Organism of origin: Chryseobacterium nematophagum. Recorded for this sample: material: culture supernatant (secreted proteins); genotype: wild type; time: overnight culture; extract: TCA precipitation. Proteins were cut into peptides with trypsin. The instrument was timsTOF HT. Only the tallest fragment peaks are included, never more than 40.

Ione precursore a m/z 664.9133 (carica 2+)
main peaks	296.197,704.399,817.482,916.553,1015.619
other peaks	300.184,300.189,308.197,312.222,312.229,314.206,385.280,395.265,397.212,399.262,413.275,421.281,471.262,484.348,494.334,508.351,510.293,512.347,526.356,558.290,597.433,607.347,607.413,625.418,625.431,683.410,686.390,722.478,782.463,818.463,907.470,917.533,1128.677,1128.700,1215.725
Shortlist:
- ISLVVLPPIYSK - 0.99
Modified residues: none; Elemental formula: C65H109N13O16; Cleavages seen: 9 of 11; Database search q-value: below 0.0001; From protein: L-type lectin-like domain-containing protein (D1632_03300, A0A3M7LE36); Location: 513-524; Protein's organism: Chryseobacterium nematophagum
Ion assignments: 296.197 = b(3)-H2O+, 308.197 = int(LPP), 312.229 = int(LVV), 314.206 = b(3)+, 385.280 = a(4)+, 395.265 = b(4)-H2O+, 397.212 = y(3)+, 399.262 = int(SLVV), 413.275 = b(4)+, 421.281 = int(LPPI), 471.262 = int(PPIY), 484.348 = a(5)+, 494.334 = b(5)-H2O+, 510.293 = y(4)+, 512.347 = b(5)+, 558.290 = int(PPIYS), 597.433 = a(6)+, 607.347 = y(5)+, 607.413 = b(6)-H2O+, 625.431 = b(6)+, 686.390 = y(6)-H2O+, 704.399 = y(6)+, 722.478 = b(7)+, 817.482 = y(7)+, 916.553 = y(8)+, 1015.619 = y(9)+, 1128.700 = y(10)+, 1215.725 = y(11)+